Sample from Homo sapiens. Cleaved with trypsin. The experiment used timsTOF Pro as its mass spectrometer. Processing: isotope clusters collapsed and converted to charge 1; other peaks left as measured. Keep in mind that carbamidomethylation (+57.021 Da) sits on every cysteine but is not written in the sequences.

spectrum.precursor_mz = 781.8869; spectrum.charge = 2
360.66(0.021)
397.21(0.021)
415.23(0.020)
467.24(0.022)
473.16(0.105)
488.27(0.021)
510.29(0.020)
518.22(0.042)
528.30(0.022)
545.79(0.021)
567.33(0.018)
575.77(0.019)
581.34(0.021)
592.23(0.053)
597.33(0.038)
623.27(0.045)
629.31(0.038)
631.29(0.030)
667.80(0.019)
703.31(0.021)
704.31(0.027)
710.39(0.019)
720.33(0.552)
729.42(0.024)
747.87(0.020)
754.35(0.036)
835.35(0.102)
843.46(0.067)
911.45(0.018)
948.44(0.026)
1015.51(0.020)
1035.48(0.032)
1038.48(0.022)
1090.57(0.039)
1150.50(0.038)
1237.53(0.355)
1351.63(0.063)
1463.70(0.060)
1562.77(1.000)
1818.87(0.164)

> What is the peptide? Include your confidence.
#1 VLISDSLDPCCRK (firm, 99%)

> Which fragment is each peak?
1562.77 [prec], 720.33 [y5], 1237.53 [y10], 835.35 [y6], 843.46 [b8], 1463.70 [y12], 623.27 [y4], 1150.50 [y9], 597.33 [b6-H2O], 1035.48 [y8], 948.44 [y7], 528.30 [b5], 703.31 [y5-NH3], 510.29 [b5-H2O]

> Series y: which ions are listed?
y4, y5, y6, y7, y8, y9, y10 and y12.

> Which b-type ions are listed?
b5 and b8.

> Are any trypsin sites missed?
1 missed, following R12.